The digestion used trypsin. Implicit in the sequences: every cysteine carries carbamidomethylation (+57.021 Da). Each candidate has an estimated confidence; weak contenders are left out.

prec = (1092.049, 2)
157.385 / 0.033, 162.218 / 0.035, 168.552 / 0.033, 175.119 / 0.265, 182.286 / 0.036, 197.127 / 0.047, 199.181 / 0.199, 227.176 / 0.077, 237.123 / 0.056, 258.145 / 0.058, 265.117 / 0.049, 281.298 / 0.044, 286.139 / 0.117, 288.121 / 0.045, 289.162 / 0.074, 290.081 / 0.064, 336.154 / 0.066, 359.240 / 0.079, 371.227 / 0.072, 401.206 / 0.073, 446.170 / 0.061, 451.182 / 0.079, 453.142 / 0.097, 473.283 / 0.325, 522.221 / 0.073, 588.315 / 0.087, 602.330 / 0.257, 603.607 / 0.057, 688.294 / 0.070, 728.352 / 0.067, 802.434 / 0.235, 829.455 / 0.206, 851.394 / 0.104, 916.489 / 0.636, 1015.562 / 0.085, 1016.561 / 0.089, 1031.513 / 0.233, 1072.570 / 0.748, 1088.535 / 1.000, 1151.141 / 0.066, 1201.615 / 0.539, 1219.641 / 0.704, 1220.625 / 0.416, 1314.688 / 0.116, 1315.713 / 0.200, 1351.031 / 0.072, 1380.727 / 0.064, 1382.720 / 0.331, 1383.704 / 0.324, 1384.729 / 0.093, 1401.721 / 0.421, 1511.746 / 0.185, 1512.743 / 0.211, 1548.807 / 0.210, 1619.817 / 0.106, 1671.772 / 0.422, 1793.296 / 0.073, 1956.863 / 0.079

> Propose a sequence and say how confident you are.
IADTYAFSLIGGGDTIDAINR
Reliability: 0.99

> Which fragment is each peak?
175.119,y1
288.121,internal-ADT
289.162,y2
336.154,internal-TYA
371.227,internal-SLIG
401.206,b4
451.182,internal-ADTY
473.283,y4
588.315,y5
802.434,y7
851.394,b8-H2O
1031.513,y10
1088.535,y11
1201.615,y12
1314.688,y13
1383.704,y14-H2O
1384.729,y14-NH3
1401.721,y14
1548.807,y15
1619.817,y16
Probably mixed in: ILNGICEYFGVSQVNEALR (2+, m/z 1091.55): b2 227.176, y3 359.240, y5 602.330, y7 829.455, y8 916.489, y10 1072.570, y11 1219.641, y13 1511.746, y14 1671.772